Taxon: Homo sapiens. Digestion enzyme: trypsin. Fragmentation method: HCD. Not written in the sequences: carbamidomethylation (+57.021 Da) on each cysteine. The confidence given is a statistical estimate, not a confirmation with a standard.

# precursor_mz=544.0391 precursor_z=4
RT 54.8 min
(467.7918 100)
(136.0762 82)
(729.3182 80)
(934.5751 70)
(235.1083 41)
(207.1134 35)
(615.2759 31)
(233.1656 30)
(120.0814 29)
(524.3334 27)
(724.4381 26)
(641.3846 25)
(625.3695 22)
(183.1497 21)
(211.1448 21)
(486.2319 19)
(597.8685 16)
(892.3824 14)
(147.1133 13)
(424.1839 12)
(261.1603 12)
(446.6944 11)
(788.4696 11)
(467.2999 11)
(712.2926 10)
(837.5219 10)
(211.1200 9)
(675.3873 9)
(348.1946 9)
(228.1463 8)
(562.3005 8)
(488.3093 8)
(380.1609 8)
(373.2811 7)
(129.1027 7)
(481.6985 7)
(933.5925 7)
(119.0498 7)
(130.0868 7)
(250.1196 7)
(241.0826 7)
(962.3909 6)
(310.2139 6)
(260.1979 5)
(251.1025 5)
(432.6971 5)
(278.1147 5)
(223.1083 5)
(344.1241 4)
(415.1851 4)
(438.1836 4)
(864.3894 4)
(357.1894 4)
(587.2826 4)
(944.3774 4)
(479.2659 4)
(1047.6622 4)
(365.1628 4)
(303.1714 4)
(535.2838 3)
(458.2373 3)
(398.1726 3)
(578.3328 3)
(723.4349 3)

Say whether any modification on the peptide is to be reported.
Yes. Reportable: deamidation on N15.

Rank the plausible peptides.
AREEENYSFLPLVHN[Deamidated]IIK
Certainty: 99%

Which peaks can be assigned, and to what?
147.1133  y1
260.1979  y2
373.2811  y3
488.3093  y4
625.3695  y5
724.4381  y6
837.5219  y7
934.5751  y8
467.7918  y8^2
1047.6622  y9
524.3334  y9^2
597.8685  y10^2
641.3846  y11^2
228.1463  b2
357.1894  b3
486.2319  b4
615.2759  b5
729.3182  b6
365.1628  b6^2
892.3824  b7
446.6944  b7^2
129.1027  y1-H2O
130.0868  y1-NH3
211.1200  b2-NH3
235.1083  b4-NH3^2
712.2926  b6-NH3
438.1836  b7-NH3^2
962.3909  b8-NH3
481.6985  b8-NH3^2
458.2373  a4
587.2826  a5
864.3894  a7
183.1497  int(LP-CO)
211.1448  int(LP)
223.1083  int(YS-CO)
233.1656  int(FL-CO)
250.1196  int(NY-CO)
251.1025  int(YS)
261.1603  int(FL)
278.1147  int(NY)
310.2139  int(PLV)
348.1946  int(SFL)
380.1609  int(YSF-H2O)
398.1726  int(YSF)
479.2659  int(HN[Deamidated]II)
562.3005  int(PLVHN[Deamidated])
675.3873  int(PLVHN[Deamidated]I)
120.0814  imm F
136.0762  imm Y

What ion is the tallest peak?
m/z 467.7918 is y8^2: the last 8 residues (PLVHNIIK), charge 2+.

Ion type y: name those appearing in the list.
y1, y2, y3, y4, y5, y6, y7, y8, y9, y10 and y11.

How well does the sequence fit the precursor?
The calculated m/z comes out at 544.0377, for an error of +2.7 ppm.

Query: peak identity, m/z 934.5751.
The ion y8 gives the peak at m/z 934.5751; it corresponds to the last 8 residues (PLVHNIIK), charge 1+.